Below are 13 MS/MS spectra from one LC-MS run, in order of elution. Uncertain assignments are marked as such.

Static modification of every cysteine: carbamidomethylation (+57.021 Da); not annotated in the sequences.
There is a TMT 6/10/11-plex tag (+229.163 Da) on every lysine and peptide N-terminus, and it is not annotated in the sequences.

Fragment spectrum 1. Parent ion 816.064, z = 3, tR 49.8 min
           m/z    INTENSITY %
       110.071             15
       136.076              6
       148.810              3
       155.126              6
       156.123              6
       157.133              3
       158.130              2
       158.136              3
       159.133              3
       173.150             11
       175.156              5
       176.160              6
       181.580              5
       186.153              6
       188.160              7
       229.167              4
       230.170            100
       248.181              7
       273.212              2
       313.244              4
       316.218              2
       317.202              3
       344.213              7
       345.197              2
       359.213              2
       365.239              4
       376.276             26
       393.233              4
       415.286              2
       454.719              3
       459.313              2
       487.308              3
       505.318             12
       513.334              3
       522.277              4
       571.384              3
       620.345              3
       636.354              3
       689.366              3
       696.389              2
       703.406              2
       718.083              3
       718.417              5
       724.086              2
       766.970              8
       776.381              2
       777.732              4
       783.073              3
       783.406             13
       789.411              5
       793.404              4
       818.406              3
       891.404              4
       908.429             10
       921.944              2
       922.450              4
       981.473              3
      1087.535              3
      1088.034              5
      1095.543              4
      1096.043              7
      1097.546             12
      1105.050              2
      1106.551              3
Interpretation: YERDDTKYES[Phospho]DEK via the M+1 peak
Probability correct: 0.90
Formula: C94[13C]12H165N21[15N]3O39P | Calculated monoisotopic mass: 2444.1717 Da | Share of listed intensity explained: 53%
Identified fragments: 376.276: y1 +K, 505.318: y2 +E, 620.345: y3 +D, 393.233: b1 +Y, 522.277: b2 +E, 793.404: b4 +RD, 908.429: b5 +D, 454.719: b5(2+), 487.308: y2-H2O, 689.366: y4-H3PO4, 818.406: y5-H3PO4, 981.473: y6-H3PO4, 776.381: b4-NH3, 891.404: b5-NH3, 921.944: b11-H3PO4(2+), 365.239: a1, 783.073: prec-H3PO4(3+), 136.076: immonium Y, 230.170: intact tag, 783.406: prec-H3PO4(3+)+i, 922.450: b11-H3PO4(2+)+i

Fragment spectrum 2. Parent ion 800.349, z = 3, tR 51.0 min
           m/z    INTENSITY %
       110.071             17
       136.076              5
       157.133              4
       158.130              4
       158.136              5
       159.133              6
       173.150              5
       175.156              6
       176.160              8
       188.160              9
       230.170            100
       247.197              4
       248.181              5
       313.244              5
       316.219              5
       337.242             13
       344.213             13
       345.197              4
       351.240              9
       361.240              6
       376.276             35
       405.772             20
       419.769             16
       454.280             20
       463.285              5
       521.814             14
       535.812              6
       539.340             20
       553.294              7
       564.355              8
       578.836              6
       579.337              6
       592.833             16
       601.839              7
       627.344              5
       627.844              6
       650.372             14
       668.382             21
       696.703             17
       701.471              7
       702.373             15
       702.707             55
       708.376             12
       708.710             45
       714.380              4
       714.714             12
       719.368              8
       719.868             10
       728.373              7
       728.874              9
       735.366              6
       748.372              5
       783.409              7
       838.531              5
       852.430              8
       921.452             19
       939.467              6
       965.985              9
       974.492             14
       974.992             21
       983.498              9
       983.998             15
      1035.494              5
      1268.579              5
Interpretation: no peptide assigned

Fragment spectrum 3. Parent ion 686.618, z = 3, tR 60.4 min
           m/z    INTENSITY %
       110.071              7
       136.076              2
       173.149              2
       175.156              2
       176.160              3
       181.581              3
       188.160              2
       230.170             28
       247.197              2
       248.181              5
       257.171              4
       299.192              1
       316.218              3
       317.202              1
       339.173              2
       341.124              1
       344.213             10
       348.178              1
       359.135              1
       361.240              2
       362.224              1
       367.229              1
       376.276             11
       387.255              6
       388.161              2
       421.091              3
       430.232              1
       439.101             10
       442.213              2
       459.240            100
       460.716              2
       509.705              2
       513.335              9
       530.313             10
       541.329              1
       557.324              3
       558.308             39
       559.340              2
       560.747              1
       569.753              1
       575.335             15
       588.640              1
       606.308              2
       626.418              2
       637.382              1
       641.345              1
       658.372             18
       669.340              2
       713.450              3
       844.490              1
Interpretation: SMS[Phospho]S[Phospho]HT[Phospho]NMSIHK
Probability correct: 0.35
Alternative assignments: S[Phospho]MS[Phospho]S[Phospho]HTNMSIHK (confidence 0.15); S[Phospho]MS[Phospho]SHT[Phospho]NMSIHK (confidence 0.15); S[Phospho]MSS[Phospho]HT[Phospho]NMSIHK (confidence 0.15); anything else (confidence 0.20)
The fragments leave the site open.
Identified fragments (best match): 376.276: y1 +K, 513.335: y2 +H, 257.171: y2(2+), 626.418: y3 +I, 713.450: y4 +S, 844.490: y5 +M, 317.202: b1 +S, 430.232: b2-H2O, 110.071: immonium H, 230.170: intact tag

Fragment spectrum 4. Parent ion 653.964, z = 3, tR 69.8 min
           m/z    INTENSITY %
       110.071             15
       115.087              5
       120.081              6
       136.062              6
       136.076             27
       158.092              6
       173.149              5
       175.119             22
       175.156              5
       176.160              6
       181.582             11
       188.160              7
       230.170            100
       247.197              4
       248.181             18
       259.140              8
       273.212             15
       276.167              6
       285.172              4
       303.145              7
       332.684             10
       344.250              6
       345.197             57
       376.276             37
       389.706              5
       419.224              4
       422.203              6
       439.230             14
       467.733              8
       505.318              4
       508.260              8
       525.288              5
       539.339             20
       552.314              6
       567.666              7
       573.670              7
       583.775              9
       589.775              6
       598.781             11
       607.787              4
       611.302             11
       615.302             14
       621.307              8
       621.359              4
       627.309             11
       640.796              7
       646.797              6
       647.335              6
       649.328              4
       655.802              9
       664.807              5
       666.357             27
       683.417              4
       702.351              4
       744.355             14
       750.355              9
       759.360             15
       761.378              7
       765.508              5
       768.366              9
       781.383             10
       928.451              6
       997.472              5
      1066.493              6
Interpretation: N[Deamidated]Y[Phospho]RNSSFDNIYTR
Probability correct: 0.85
Alternative assignments: anything else (confidence 0.15)
Formula: C79[13C]4H124N22[15N]O30P | Calculated monoisotopic mass: 1958.8727 Da | Share of listed intensity explained: 44%
Identified fragments: 175.119: y1 +R, 276.167: y2 +T, 439.230: y3 +Y, 552.314: y4 +I, 666.357: y5 +N, 781.383: y6 +D, 928.451: y7 +F, 345.197: b1 +N[Deamidated], 158.092: y1-NH3, 259.140: y2-NH3, 422.203: y3-NH3, 649.328: y5-NH3, 997.472: y8-H2O, 621.307: prec-H3PO4(3+), 120.081: immonium F, 136.076: immonium Y, 230.170: intact tag

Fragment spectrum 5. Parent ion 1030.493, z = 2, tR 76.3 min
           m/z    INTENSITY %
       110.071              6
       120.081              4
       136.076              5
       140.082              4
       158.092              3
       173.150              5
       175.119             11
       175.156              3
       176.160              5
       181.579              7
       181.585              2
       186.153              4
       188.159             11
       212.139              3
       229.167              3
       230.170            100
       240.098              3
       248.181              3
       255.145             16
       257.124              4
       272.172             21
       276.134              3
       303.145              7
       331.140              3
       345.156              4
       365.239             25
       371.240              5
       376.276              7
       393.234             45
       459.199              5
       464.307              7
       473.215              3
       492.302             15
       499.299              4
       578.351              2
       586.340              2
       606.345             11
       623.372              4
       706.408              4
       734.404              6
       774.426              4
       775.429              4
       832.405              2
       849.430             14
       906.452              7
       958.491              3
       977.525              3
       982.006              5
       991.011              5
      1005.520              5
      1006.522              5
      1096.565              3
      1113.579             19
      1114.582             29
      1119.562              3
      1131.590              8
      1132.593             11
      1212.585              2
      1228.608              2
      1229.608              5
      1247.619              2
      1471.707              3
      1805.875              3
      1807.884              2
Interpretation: YVNQN[Deamidated]GVNS[Phospho]FQQVPR
Probability correct: 0.90
Formula: C84[13C]4H136N24[15N]O30P | Calculated monoisotopic mass: 2058.9727 Da | Share of listed intensity explained: 66%
Identified fragments: 175.119: y1 +R, 272.172: y2 +P, 371.240: y3 +V, 499.299: y4 +Q, 774.426: y6 +FQ, 393.234: b1 +Y, 492.302: b2 +V, 606.345: b3 +N, 734.404: b4 +Q, 849.430: b5 +N[Deamidated], 906.452: b6 +G, 1005.520: b7 +V, 1119.562: b8 +N, 158.092: y1-NH3, 255.145: y2-NH3, 1113.579: y10-H3PO4, 1228.608: y11-H3PO4, 832.405: b5-NH3, 365.239: a1, 464.307: a2, 578.351: a3, 706.408: a4, 977.525: a7, 257.124: internal QQ, 276.134: internal FQ, 120.081: immonium F, 136.076: immonium Y, 230.170: intact tag, 1006.522: b7+i

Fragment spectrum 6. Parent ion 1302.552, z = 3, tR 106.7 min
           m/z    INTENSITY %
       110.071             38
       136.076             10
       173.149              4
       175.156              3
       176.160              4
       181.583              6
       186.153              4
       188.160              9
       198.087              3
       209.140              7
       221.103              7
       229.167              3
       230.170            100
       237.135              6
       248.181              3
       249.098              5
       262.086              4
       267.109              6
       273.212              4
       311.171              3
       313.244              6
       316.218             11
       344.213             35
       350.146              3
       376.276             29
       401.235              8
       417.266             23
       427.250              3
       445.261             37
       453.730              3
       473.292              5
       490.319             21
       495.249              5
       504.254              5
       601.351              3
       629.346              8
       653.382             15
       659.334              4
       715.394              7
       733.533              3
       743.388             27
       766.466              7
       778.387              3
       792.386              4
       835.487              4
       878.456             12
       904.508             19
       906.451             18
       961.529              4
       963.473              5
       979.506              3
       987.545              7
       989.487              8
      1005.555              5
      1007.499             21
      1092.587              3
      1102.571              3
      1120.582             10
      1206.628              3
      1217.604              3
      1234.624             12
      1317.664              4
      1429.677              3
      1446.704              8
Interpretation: NTPSNYTLNM[Oxidation]EHVTGEENNS[Phospho]FTS[Phospho]S[Phospho]LYNK
Probability correct: 0.25
Alternative assignments: NTPSNYTLNM[Oxidation]EHVTGEENNSFT[Phospho]S[Phospho]S[Phospho]LYNK (confidence 0.20); NTPSNYTLNM[Oxidation]EHVT[Phospho]GEENNSFTS[Phospho]S[Phospho]LYNK (confidence 0.15); NTPSNYTLNM[Oxidation]EHVT[Phospho]GEENNS[Phospho]FTSS[Phospho]LYNK (confidence 0.15); anything else (confidence 0.25)
The fragments leave the site open.
Identified fragments (best match): 376.276: y1 +K, 490.319: y2 +N, 653.382: y3 +Y, 766.466: y4 +L, 344.213: b1 +N, 445.261: b2 +T, 629.346: b4 +PS, 743.388: b5 +N, 906.451: b6 +Y, 1007.499: b7 +T, 1120.582: b8 +L, 1234.624: b9 +N, 473.292: y2-NH3, 835.487: y5-H3PO4, 427.250: b2-H2O, 989.487: b7-H2O, 1102.571: b8-H2O, 1217.604: b9-NH3, 1317.664: b10-CH4SO, 1446.704: b11-CH4SO, 316.218: a1, 417.266: a2, 601.351: a4, 715.394: a5, 878.456: a6, 979.506: a7, 1092.587: a8, 1206.628: a9, 209.140: internal HV-CO, 237.135: internal HV, 249.098: internal EH-H2O, 262.086: internal NM[Oxidation], 267.109: internal EH, 110.071: immonium H, 136.076: immonium Y, 230.170: intact tag

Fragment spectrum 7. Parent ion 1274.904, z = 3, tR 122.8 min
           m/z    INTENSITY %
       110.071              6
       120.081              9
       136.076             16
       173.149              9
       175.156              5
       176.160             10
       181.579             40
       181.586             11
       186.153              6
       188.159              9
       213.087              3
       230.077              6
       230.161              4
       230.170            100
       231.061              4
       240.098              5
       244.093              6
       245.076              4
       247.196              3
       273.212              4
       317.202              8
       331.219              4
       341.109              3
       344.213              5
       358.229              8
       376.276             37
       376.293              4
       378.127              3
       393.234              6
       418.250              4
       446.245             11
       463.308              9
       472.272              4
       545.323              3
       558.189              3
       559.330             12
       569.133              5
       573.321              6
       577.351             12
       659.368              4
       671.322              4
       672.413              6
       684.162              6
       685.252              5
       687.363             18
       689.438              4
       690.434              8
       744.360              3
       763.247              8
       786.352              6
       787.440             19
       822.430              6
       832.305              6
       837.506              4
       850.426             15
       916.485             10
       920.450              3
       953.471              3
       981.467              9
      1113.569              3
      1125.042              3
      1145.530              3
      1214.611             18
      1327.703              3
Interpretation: QNTNYMYNDNEDYFDDLDDNEQFLNSK
Probability correct: 0.90
Formula: C159[13C]8H238N38[15N]2O61S | Calculated monoisotopic mass: 3821.6681 Da | Share of listed intensity explained: 47%
Identified fragments: 376.276: y1 +K, 463.308: y2 +S, 577.351: y3 +N, 690.434: y4 +L, 837.506: y5 +F, 358.229: b1 +Q, 472.272: b2 +N, 573.321: b3 +T, 687.363: b4 +N, 850.426: b5 +Y, 981.467: b6 +M, 545.323: a3, 659.368: a4, 822.430: a5, 953.471: a6, 378.127: internal FDD, 120.081: immonium F, 136.076: immonium Y, 230.170: intact tag

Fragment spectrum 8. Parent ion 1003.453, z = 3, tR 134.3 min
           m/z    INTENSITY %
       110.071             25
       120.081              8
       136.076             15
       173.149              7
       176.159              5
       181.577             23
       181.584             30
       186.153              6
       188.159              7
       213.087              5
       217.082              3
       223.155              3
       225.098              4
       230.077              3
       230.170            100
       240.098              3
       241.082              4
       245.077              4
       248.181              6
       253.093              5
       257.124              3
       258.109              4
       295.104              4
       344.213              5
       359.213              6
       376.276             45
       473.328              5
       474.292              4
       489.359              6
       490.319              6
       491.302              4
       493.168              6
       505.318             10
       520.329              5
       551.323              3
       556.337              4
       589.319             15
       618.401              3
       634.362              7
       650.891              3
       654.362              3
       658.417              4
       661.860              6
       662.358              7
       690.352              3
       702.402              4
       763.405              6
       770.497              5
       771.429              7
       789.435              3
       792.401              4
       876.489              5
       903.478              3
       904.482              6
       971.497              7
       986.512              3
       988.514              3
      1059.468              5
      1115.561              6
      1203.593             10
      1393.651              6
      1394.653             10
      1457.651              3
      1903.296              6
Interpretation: PFDISNM[Oxidation]EYDHIES[Phospho]EIEEEK
Probability correct: 0.95
Formula: C122[13C]8H197N26[15N]2O49PS | Calculated monoisotopic mass: 3007.3452 Da | Share of listed intensity explained: 55%
Identified fragments: 376.276: y1 +K, 505.318: y2 +E, 634.362: y3 +E, 763.405: y4 +E, 876.489: y5 +I, 474.292: b2 +PF, 589.319: b3 +D, 702.402: b4 +I, 789.435: b5 +S, 903.478: b6 +N, 1457.651: b10, 1203.593: y8-H3PO4, 771.429: b5-H2O, 986.512: b7-CH4SO, 1115.561: b8-CH4SO, 1393.651: b10-CH4SO, 110.071: immonium H, 120.081: immonium F, 136.076: immonium Y, 230.170: intact tag, 1394.653: b10-CH4SO+i

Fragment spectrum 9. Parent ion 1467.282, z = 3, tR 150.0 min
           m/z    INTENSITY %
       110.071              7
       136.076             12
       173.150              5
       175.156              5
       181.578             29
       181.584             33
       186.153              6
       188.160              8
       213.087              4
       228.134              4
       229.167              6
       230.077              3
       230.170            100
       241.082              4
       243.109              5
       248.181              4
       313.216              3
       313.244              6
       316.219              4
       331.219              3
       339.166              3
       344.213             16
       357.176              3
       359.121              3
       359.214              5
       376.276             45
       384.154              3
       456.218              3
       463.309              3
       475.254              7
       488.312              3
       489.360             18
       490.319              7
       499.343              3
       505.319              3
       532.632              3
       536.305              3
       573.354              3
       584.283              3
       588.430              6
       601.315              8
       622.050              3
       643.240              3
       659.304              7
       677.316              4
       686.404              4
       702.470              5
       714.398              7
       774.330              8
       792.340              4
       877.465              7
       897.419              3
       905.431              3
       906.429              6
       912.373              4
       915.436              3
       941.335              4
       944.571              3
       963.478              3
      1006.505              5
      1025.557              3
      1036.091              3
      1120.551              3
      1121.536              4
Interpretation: NMSDDS[Phospho]S[Phospho]S[Phospho]LKNEDIYENDDNY[Phospho]IDNQNVIK
Probability correct: 0.25
Alternative assignments: NMSDDS[Phospho]S[Phospho]S[Phospho]LKNEDIY[Phospho]ENDDNYIDNQNVIK (confidence 0.20); NMSDDS[Phospho]S[Phospho]SLKNEDIY[Phospho]ENDDNY[Phospho]IDNQNVIK (confidence 0.15); NMSDDS[Phospho]SS[Phospho]LKNEDIY[Phospho]ENDDNY[Phospho]IDNQNVIK (confidence 0.10); anything else (confidence 0.30)
The fragments leave the site open.
Identified fragments (best match): 376.276: y1 +K, 489.360: y2 +I, 588.430: y3 +V, 702.470: y4 +N, 944.571: y6 +NQ, 344.213: b1 +N, 475.254: b2 +M, 677.316: b4 +SD, 792.340: b5 +D, 659.304: b4-H2O, 774.330: b5-H2O, 941.335: b6-H2O, 316.219: a1, 359.121: internal NED, 456.218: internal NQNV, 136.076: immonium Y, 230.170: intact tag

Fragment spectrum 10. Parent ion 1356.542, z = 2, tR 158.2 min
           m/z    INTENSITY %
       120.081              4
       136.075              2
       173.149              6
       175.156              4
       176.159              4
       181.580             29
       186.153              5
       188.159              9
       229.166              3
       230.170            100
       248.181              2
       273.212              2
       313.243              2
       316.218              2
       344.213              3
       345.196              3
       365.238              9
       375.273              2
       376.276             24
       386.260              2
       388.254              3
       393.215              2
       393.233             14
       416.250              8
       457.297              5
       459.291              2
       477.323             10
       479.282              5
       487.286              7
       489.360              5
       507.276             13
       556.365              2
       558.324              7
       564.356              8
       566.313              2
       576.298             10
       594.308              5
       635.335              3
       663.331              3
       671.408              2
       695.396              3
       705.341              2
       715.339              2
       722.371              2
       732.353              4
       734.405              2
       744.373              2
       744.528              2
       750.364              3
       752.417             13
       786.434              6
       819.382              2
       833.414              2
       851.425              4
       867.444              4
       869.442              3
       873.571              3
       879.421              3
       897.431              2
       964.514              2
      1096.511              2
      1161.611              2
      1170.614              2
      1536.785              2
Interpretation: no reliable match

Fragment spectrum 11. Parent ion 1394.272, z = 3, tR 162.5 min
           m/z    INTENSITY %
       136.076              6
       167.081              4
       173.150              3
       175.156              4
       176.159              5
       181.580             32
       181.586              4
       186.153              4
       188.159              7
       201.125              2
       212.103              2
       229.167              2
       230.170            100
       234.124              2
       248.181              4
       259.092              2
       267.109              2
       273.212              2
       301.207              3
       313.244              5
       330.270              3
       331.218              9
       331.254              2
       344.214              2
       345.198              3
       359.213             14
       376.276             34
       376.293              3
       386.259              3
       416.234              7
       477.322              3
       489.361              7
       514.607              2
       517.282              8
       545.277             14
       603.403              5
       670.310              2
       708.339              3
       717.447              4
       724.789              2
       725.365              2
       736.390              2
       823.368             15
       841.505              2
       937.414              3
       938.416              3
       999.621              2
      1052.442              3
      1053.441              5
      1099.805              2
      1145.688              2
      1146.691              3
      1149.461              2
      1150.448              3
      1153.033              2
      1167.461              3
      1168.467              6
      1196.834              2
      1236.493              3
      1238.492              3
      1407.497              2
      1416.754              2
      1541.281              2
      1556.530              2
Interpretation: EGEYDNDDS[Phospho]PNFDEDS[Phospho]SQFKFS[Phospho]VLNNIK
Probability correct: 0.45
Alternative assignments: EGEYDNDDS[Phospho]PNFDEDSS[Phospho]QFKFS[Phospho]VLNNIK (confidence 0.40); anything else (confidence 0.15)
The fragments leave the site open.
Identified fragments (best match): 376.276: y1 +K, 489.361: y2 +I, 603.403: y3 +N, 717.447: y4 +N, 359.213: b1 +E, 416.234: b2 +G, 545.277: b3 +E, 708.339: b4 +Y, 823.368: b5 +D, 937.414: b6 +N, 1052.442: b7 +D, 1167.461: b8 +D, 1145.688: y8-H3PO4, 1149.461: b8-H2O, 1150.448: b8-NH3, 1236.493: b9-H3PO4, 331.218: a1, 517.282: a3, 136.076: immonium Y, 230.170: intact tag, 938.416: b6+i, 1146.691: y8-H3PO4+i

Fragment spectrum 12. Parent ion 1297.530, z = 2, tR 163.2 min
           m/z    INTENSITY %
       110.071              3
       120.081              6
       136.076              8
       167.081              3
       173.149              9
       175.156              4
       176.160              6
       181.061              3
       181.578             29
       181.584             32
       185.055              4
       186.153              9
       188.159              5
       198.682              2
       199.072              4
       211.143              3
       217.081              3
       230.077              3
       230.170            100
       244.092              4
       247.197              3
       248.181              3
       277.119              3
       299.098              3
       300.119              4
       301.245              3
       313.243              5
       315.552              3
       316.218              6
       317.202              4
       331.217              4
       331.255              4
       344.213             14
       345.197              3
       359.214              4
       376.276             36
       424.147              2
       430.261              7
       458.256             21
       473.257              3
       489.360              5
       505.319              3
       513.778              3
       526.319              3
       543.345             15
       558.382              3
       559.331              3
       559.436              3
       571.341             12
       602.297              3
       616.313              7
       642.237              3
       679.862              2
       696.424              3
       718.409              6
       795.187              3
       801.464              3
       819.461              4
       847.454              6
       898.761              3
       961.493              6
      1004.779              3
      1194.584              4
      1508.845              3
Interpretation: NNIFENY[Phospho]YS[Phospho]DDSSS[Phospho]IK
Probability correct: 0.10
Alternative assignments: NNIFENYYSDDS[Phospho]S[Phospho]S[Phospho]IK (confidence 0.10); NNIFENYYS[Phospho]DDS[Phospho]SS[Phospho]IK (confidence 0.10); NNIFENYYS[Phospho]DDSS[Phospho]S[Phospho]IK (confidence 0.05); anything else (confidence 0.65)
The fragments leave the site open.
Identified fragments (best match): 376.276: y1 +K, 489.360: y2 +I, 344.213: b1 +N, 458.256: b2 +N, 571.341: b3 +I, 718.409: b4 +F, 847.454: b5 +E, 961.493: b6 +N, 558.382: y3-H3PO4, 316.218: a1, 430.261: a2, 543.345: a3, 819.461: a5, 120.081: immonium F, 136.076: immonium Y, 230.170: intact tag

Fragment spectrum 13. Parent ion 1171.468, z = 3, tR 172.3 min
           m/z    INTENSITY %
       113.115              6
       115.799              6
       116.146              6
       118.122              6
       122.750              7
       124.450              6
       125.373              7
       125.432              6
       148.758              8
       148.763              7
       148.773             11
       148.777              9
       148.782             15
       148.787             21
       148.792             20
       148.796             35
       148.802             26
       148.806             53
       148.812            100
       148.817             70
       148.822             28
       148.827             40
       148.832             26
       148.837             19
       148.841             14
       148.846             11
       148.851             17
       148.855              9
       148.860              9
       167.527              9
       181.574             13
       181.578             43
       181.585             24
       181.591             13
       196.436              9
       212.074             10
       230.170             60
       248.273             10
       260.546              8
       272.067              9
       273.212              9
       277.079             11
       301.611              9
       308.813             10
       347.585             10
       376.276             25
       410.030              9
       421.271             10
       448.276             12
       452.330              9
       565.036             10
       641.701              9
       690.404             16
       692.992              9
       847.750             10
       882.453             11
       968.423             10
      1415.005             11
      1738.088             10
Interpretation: AFLEY[Phospho]GDDT[Phospho]ESDNS[Phospho]FNENINYNDK
Probability correct: 0.20
Alternative assignments: AFLEY[Phospho]GDDT[Phospho]ES[Phospho]DNSFNENINYNDK (confidence 0.15); AFLEY[Phospho]GDDTES[Phospho]DNS[Phospho]FNENINYNDK (confidence 0.10); AFLEYGDDT[Phospho]ES[Phospho]DNS[Phospho]FNENINYNDK (confidence 0.05); anything else (confidence 0.50)
The fragments leave the site open.
Identified fragments (best match): 376.276: y1 +K, 882.453: y5, 448.276: b2 +AF, 690.404: b4 +LE, 273.212: a1, 230.170: intact tag

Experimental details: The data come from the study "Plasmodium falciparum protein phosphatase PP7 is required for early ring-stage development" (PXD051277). The sample material stems from Plasmodium falciparum 3D7. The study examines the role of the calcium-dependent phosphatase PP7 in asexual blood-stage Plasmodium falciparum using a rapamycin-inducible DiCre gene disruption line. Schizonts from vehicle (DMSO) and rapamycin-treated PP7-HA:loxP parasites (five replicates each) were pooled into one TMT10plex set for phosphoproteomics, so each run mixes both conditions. Conditions of this sample: strain: 3D7 DiCre PP7-HA:loxP; material: schizonts (saponin-lysed parasite pellet); medium: RPMI 1640 with Albumax II in human erythrocytes; extract: SMOAC phosphopeptide enrichment, basic reversed-phase fractionation; tmt channels: vehicle (DMSO) vs rapamycin-induced PP7 disruption, 5 each; fraction: fraction 4. Enzyme: trypsin. MS instrument: Orbitrap Eclipse | fragmentation: HCD.